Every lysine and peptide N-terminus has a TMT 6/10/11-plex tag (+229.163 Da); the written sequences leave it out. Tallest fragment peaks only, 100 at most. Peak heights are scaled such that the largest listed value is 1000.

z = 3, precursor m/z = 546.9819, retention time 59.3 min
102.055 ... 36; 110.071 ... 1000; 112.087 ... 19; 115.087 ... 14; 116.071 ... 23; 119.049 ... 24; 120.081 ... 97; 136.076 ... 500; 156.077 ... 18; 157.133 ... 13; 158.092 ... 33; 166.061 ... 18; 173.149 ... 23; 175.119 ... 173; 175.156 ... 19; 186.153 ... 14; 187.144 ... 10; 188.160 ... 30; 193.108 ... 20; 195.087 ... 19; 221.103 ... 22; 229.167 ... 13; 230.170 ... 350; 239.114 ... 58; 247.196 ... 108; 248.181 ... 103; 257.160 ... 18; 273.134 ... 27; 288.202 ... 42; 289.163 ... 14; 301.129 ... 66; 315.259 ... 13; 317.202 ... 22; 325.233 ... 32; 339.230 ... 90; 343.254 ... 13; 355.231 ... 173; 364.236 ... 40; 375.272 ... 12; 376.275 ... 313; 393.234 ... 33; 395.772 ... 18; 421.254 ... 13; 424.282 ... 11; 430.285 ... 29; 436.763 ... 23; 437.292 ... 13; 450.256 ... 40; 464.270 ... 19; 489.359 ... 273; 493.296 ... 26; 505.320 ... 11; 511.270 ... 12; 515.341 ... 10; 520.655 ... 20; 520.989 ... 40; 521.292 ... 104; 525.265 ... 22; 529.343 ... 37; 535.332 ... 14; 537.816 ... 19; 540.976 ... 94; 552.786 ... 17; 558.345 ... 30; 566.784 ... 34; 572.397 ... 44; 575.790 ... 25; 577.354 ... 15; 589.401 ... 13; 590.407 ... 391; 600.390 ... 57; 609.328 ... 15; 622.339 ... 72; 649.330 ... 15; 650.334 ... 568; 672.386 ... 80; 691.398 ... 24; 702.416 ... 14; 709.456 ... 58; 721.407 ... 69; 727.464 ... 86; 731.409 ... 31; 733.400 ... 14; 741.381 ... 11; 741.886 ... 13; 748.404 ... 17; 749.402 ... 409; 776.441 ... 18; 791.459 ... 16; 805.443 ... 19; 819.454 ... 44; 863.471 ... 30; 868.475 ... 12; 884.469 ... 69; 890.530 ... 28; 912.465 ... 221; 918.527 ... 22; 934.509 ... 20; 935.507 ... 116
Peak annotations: 376.275 y(1) +K | 489.359 y(2) +L | 590.407 y(3) +T | 727.464 y(4) +H | 364.236 y(4) 2+ | 890.530 y(5) +Y | 393.234 b(1) +Y | 450.256 b(2) +G | 521.292 b(3) +A | 650.334 b(4) +E | 749.402 b(5) +V | 912.465 b(6) +Y | 525.265 b(7) 2+ +H | 575.790 b(8) 2+ +T | 572.397 y(3)-H2O | 709.456 y(4)-H2O | 355.231 y(4)-H2O 2+ | 436.763 y(5)-H2O 2+ | 566.784 b(8)-H2O 2+ | 493.296 a(3) | 622.339 a(4) | 721.407 a(5) | 884.469 a(6) | 540.976 prec-H2O 3+ | 221.103 int(HT-H2O) | 239.114 int(HT) | 273.134 int(YH-CO) | 301.129 int(YH) | 102.055 immonium E | 110.071 immonium H | 136.076 immonium Y | 230.170 intact tag
Peptide call: YGAEVYHTLK, 0.99
Modified residues: only the fixed ones
Mass error: +3.4 ppm
Intensity explained: 73%
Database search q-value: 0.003
Protein match: Enolase (ENO, Q27727)
Precursor neutral mass: 1637.924 Da

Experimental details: The material is from Plasmodium falciparum. Schizont-stage infected erythrocytes purified, lysed; streptavidin pull-down of biotinylated proteins, on-bead trypsin digestion, TMT6plex labelling and pooling; nanoLC C18 (HSS T3), Q Exactive Plus, positive DDA. Recorded for this sample: material: schizont-infected erythrocytes; genotype: PfAIP-2xFKBP-GFP with mCherry-FRB-BirA* ligase; extract: streptavidin enrichment of biotinylated proteins; method: TMT labelling, nanoLC-MS/MS Q Exactive Plus, positive DDA; mixed samples: rapalog-treated and untreated. Peptides were produced with trypsin as the protease.